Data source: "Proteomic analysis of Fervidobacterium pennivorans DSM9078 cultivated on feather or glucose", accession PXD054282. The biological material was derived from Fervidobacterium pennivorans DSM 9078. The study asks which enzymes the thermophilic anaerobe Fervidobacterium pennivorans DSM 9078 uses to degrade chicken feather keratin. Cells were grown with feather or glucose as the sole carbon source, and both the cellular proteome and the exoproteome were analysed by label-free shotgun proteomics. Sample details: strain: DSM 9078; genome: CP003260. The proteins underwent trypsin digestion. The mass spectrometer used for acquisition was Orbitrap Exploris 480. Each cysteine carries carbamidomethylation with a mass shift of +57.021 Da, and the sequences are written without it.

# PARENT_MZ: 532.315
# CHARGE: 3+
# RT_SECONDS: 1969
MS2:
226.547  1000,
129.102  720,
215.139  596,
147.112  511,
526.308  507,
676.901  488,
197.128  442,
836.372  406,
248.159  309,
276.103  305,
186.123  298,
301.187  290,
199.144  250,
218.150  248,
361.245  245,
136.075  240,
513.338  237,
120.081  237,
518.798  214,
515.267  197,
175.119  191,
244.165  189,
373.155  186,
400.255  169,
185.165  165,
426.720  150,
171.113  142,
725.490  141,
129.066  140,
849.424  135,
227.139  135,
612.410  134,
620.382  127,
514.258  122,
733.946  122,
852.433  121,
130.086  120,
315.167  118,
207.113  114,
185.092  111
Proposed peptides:
- EINNRKDLVLVGPK: 99%
Elemental formula: C70H123N21O21 | Theoretical neutral mass: 1593.9202 Da | Share of listed intensity explained: 43%
Fragment ions: 129.102 = y(1)-18, 215.139 = a(2), 147.112 = y(1), 526.308 = precursor-18^3, 676.901 = y(12)^2, 301.187 = y(3), 513.338 = y(5), 244.165 = y(2), 400.255 = y(4), 426.720 = b(7)-18^2, 725.490 = y(7), 227.139 = y(2)-17, 612.410 = y(6), 852.433 = b(7)-18, 130.086 = y(1)-17